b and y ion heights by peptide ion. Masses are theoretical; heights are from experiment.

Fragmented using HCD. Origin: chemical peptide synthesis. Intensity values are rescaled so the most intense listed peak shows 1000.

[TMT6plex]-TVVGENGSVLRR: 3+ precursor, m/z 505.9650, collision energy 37
peak 166.114 50 (y2^2)
peak 175.119 1000 (y1)
peak 331.218 200 (b1)
peak 344.217 60 (y6^2)
peak 401.238 130 (y7^2)
peak 430.286 420 (b2)
peak 529.355 240 (b3)
peak 543.804 80 (y10^2)
peak 586.376 330 (b4)
peak 593.339 110 (y11^2)
peak 630.405 50 (y5)
peak 671.388 190 (b11^2)
peak 687.426 140 (y6)
peak 715.419 320 (b5)
peak 930.512 50 (y8)
peak 987.533 60 (y9)

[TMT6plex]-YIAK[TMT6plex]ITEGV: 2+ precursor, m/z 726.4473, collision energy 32
peak 304.150 10 (y3)
peak 393.234 340 (b1)
peak 405.198 20 (y4)
peak 467.810 290 (b4^2)
peak 506.318 190 (b2)
peak 524.352 420 (b5^2)
peak 574.876 420 (b6^2)
peak 577.355 100 (b3)
peak 639.397 1000 (b7^2)
peak 667.908 330 (b8^2)
peak 875.540 80 (y6)
peak 946.577 170 (y7)
peak 1047.697 30 (b5)
peak 1059.661 170 (y8)

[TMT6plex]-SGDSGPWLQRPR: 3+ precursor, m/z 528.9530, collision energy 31
peak 175.119 90 (y1)
peak 214.640 10 (y3^2)
peak 272.172 150 (y2)
peak 278.669 10 (y4^2)
peak 317.202 20 (b1)
peak 335.211 30 (y5^2)
peak 374.224 20 (b2)
peak 428.273 30 (y3)
peak 476.777 50 (y7^2)
peak 489.251 610 (b3)
peak 505.288 40 (y8^2)
peak 548.804 1000 (y9^2)
peak 556.331 70 (y4)
peak 576.283 50 (b4)
peak 606.318 20 (y10^2)
peak 633.304 540 (b5)
peak 634.828 30 (y11^2)
peak 657.344 110 (b10^2)
peak 669.415 50 (y5)
peak 705.870 100 (b11^2)
peak 730.357 20 (b6)
peak 855.495 20 (y6)
peak 916.436 130 (b7)
peak 1029.520 30 (b8)
peak 1157.579 10 (b9)

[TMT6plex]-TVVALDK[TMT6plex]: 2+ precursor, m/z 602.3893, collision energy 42
peak 331.218 600 (b1)
peak 376.276 1000 (y1)
peak 430.286 570 (b2)
peak 491.303 200 (y2)
peak 529.355 440 (b3)
peak 600.392 410 (b4)
peak 604.387 190 (y3)
peak 675.424 270 (y4)
peak 713.476 90 (b5)
peak 774.492 190 (y5)
peak 828.503 170 (b6)
peak 873.561 100 (y6)